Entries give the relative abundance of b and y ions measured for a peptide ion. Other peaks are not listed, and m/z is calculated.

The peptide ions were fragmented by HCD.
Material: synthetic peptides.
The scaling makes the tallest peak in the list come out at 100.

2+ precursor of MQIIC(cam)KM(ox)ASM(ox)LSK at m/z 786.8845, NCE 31
147.113|26% [y1]
234.145|25% [y2]
260.106|100% [b2]
373.190|71% [b3]
486.274|16% [b4]
600.793|12% [y10++]
652.333|10% [y6]
657.335|23% [y11++]
721.364|17% [y12++]
799.369|12% [y7]
927.464|9% [y8]
992.473|10% [b8]
1087.495|31% [y9]
1200.578|22% [y10]
1313.663|14% [y11]

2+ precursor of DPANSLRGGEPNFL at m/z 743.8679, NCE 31
132.102|4% [y1]
213.087|32% [b2]
279.170|39% [y2]
284.124|32% [b3]
393.213|3% [y3]
398.167|15% [b4]
434.717|1% [b9++]
485.199|7% [b5]
490.266|43% [y4]
499.239|17% [b10++]
547.765|18% [b11++]
598.283|4% [b6]
604.786|27% [b12++]
619.309|1% [y5]
678.321|16% [b13++]
686.354|2% [y13++]
733.352|1% [y7]
754.384|12% [b7]
811.406|9% [b8]
868.427|7% [b9]
889.453|9% [y8]
997.470|100% [b10]
1002.537|8% [y9]
1089.569|15% [y10]
1094.522|8% [b11]
1203.612|18% [y11]
1208.565|50% [b12]
1274.649|8% [y12]
1355.634|3% [b13]

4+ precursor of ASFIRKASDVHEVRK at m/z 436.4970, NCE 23
147.113|2% [y1]
159.076|11% [b2]
266.166|2% [y4++]
288.169|1% [b5++]
303.214|1% [y2]
334.696|6% [y5++]
352.216|1% [b6++]
384.230|56% [y6++]
387.735|3% [b7++]
390.219|1% [y10+++]
402.282|3% [y3]
404.888|6% [b11+++]
442.253|5% [y11+++]
447.902|3% [b12+++]
479.948|19% [y12+++]
485.259|4% [y8++]
488.764|43% [b9++]
520.778|3% [y9++]
528.970|100% [y13+++]
531.325|9% [y4]
532.958|1% [b14+++]
538.298|2% [b10++]
557.981|100% [y14+++]
584.825|2% [y10++]
606.828|2% [b11++]
668.384|1% [y5]

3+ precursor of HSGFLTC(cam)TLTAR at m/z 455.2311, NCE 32
175.119|29% [y1]
225.098|30% [b2]
246.156|16% [y2]
282.120|10% [b3]
322.164|6% [b6++]
347.204|69% [y3]
429.188|100% [b4]
460.288|56% [y4]
542.272|67% [b5]
561.336|81% [y5]
643.320|9% [b6]
721.366|52% [y6]
822.414|7% [y7]
904.398|4% [b8]

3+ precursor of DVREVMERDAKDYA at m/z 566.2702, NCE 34
215.103|7% [b2]
253.118|35% [y2]
300.161|4% [b5++]
419.706|5% [y7++]
496.240|4% [y4]
500.246|11% [b4]
508.253|19% [b8++]
565.767|33% [b9++]
567.277|34% [y5]
599.315|12% [b5]
601.285|14% [b10++]
665.333|85% [b11++]
722.846|100% [b12++]
730.355|5% [b6]
804.378|6% [b13++]

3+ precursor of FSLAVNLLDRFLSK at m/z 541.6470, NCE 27
147.113|2% [y1]
234.145|4% [y2]
235.108|25% [b2]
325.703|1% [y5++]
347.229|1% [y3]
348.192|3% [b3]
383.216|1% [y6++]
419.229|2% [b4]
439.758|1% [y7++]
494.297|1% [y4]
496.300|2% [y8++]
518.297|1% [b5]
553.322|10% [y9++]
602.856|26% [y10++]
638.375|63% [y11++]
650.398|2% [y5]
694.917|100% [y12++]
738.433|68% [y13++]
765.425|2% [y6]
878.509|2% [y7]
991.594|1% [y8]
1105.636|1% [y9]
1129.636|1% [b10]

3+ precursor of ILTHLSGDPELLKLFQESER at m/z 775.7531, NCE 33
175.119|15% [y1]
227.175|24% [b2]
391.194|15% [y3]
465.282|26% [b4]
467.753|4% [b9++]
518.775|28% [y8++]
520.236|13% [y4]
532.275|9% [b10++]
575.317|10% [y9++]
578.366|24% [b5]
588.817|5% [b11++]
631.859|10% [y10++]
648.295|22% [y5]
665.398|4% [b6]
744.906|100% [y12++]
795.363|77% [y6]
802.420|4% [y13++]
830.931|9% [y14++]
837.446|50% [b8]
874.447|58% [y15++]
908.447|100% [y7]
930.989|45% [y16++]
999.518|13% [y17++]
1036.542|55% [y8]
1050.042|10% [y18++]
1063.542|34% [b10]
1149.626|26% [y9]
1176.626|15% [b11]
1262.710|9% [y10]
1289.710|15% [b12]
1488.806|12% [y12]

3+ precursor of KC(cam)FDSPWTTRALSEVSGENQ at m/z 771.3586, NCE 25
147.076|67% [y1]
261.119|61% [y2]
289.133|2% [b2]
390.162|5% [y3]
447.183|11% [y4]
511.724|2% [b8++]
534.215|22% [y5]
551.228|7% [b4]
633.284|6% [y6]
640.298|8% [b10++]
675.817|5% [b11++]
732.359|38% [b12++]
775.875|14% [b13++]
840.396|41% [b14++]
849.358|5% [y8]
881.424|8% [y16++]
889.930|100% [b15++]
933.446|54% [b16++]
961.957|26% [b17++]
962.443|27% [y9]
1026.478|76% [b18++]
1083.500|43% [b19++]

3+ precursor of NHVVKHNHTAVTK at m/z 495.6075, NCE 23
147.113|18% [y1]
248.160|9% [y2]
252.109|41% [b2]
351.178|17% [b3]
385.711|11% [y7++]
415.225|8% [b7++]
454.241|25% [y8++]
483.754|8% [b8++]
519.314|9% [y5]
567.823|34% [y10++]
578.341|6% [b5]
617.357|100% [y11++]
619.331|19% [b11++]
656.373|12% [y6]
669.855|20% [b12++]
770.416|7% [y7]

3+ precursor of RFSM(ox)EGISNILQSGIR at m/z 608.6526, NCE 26
175.119|4% [y1]
362.658|21% [b6++]
432.257|28% [y4]
462.716|7% [b8++]
519.737|6% [b9++]
560.315|64% [y5]
576.279|46% [b10++]
673.399|100% [y6]
724.308|28% [b6]
786.483|9% [y7]
825.419|6% [b15++]
837.392|39% [b7]
900.526|7% [y8]
924.424|7% [b8]
987.558|17% [y9]
1038.467|37% [b9]
1151.551|8% [b10]

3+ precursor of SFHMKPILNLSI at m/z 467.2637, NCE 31
110.071|21% [imm. H]
132.102|100% [y1]
219.134|39% [y2]
235.108|5% [b2]
316.155|2% [b5++]
364.681|1% [b6++]
372.167|53% [b3]
421.223|7% [b7++]
477.765|18% [b8++]
503.207|25% [b4]
534.787|26% [b9++]
591.329|15% [b10++]
631.302|11% [b5]
634.845|3% [b11++]
954.523|16% [b8]
1068.566|12% [b9]

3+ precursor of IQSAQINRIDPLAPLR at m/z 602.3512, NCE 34
175.119|17% [y1]
193.132|1% [y3++]
228.650|1% [y4++]
242.150|24% [b2]
288.203|1% [y2]
329.182|4% [b3]
333.719|3% [y6++]
385.256|9% [y3]
400.219|2% [b4]
456.293|8% [y4]
525.825|2% [y9++]
528.278|1% [b5]
569.377|3% [y5]
582.846|7% [y10++]
639.388|10% [y11++]
666.430|96% [y6]
703.417|10% [y12++]
738.936|14% [y13++]
781.457|4% [y7]
782.452|100% [y14++]
846.481|18% [y15++]
894.541|2% [y8]
911.506|1% [b8]
1139.617|1% [b10]
1517.844|1% [b14]

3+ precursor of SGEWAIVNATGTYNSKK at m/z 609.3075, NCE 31
145.061|62% [b2]
147.113|39% [y1]
274.103|66% [b3]
275.208|6% [y2]
320.177|5% [y5++]
362.240|9% [y3]
449.735|18% [y8++]
460.183|24% [b4]
476.283|19% [y4]
485.254|17% [y9++]
531.220|39% [b5]
542.275|44% [y10++]
591.809|87% [y11++]
639.346|26% [y5]
644.304|13% [b6]
648.351|64% [y12++]
683.870|100% [y13++]
740.394|17% [y6]
776.910|71% [y14++]
797.415|73% [y7]
841.431|14% [y15++]
857.415|17% [b8]
898.463|62% [y8]
969.500|33% [y9]
1083.543|74% [y10]
1182.611|39% [y11]
1295.695|13% [y12]